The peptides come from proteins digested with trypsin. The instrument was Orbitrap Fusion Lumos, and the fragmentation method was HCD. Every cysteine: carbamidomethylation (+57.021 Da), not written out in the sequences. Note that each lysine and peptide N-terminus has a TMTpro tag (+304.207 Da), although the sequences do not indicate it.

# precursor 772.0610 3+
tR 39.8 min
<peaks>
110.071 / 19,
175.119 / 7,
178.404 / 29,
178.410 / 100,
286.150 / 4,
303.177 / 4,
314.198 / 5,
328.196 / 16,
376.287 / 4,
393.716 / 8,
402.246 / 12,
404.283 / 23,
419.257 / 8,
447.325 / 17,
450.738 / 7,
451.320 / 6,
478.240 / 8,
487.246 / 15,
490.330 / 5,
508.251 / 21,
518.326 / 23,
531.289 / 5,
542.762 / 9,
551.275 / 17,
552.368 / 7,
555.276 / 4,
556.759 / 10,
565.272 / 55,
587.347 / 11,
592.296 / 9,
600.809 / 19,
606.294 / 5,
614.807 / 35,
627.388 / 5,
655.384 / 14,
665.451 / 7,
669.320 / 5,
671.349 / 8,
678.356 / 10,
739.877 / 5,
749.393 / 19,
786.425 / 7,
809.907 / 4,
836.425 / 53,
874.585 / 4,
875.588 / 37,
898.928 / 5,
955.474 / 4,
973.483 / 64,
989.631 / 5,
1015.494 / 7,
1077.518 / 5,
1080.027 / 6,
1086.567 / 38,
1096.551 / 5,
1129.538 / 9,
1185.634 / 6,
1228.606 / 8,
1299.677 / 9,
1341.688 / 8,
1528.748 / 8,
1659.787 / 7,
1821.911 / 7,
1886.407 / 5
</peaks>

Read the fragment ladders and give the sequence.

The precursor's neutral mass is 2313.161 Da, given m/z 772.0610 and charge 3+.

From a start of water plus a proton (19.018), the y ions read from the C-terminal end:
y1 175.119: +156.101 = R
y 303.177: +128.058 = a mass that would fit Q, or A + G
y 402.246: +99.069 = V
y 531.289: +129.043 = E
y 678.356: +147.067 = F
y 749.393: +71.037 = A
y 836.425: +87.032 = S
y 973.483: +137.058 = H
y 1086.567: +113.084 = L/I
y 1185.634: +99.067 = V
y 1299.677: +114.043 = N
y 1528.748: +229.071 = a mass that would fit D + N
y 1659.787: +131.039 = M
Last y ion to MH+: 654.38 = a gap, left open

Reading from the N-terminal end, the b series starts at a proton (1.007):
b1 419.257: +418.250 = N with the terminal +304.21
b2 518.326: +99.069 = V
b3 655.384: +137.058 = H
b4 786.425: +131.041 = M
b6 1015.494: +229.069 = a mass that would fit D + N
b7 1129.538: +114.044 = N
b8 1228.606: +99.068 = V
b9 1341.688: +113.082 = L/I

These singly charged ions give only part of the sequence: NVHM<229.069>NVLHSAFEV<128.058>R. L = Leu or Ile.

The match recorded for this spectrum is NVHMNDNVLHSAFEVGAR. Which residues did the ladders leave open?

ND accounts for the 229.069 gap (calc. 229.070).
GA accounts for the 128.058 gap (calc. 128.059).
The whole peptide comes to 2313.161 Da, against 2313.161 measured.

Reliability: firm, 99%
Peak identities: imm(H) 110.071; y1 175.119; y3-NH3 286.150; y3 303.177; b3(2+) 328.196; b4(2+) 393.716; y4 402.246; b1 419.257; b5(2+) 450.738; y9-H2O(2+) 478.240; y9(2+) 487.246; a2 490.330; b6(2+) 508.251; b2 518.326; y5 531.289; b7-NH3(2+) 556.759; b7(2+) 565.272; b8-NH3(2+) 606.294; b8(2+) 614.807; a3 627.388; b3 655.384; b9(2+) 671.349; y6 678.356; b10(2+) 739.877; y7 749.393; b4 786.425; b12-H2O(2+) 809.907; y8 836.425; y16(2+) 898.928; y9-H2O 955.474; y9 973.483; b6 1015.494; y10 1086.567; b7 1129.538; y11 1185.634; b8 1228.606; y12 1299.677; b9 1341.688; y14 1528.748; y15 1659.787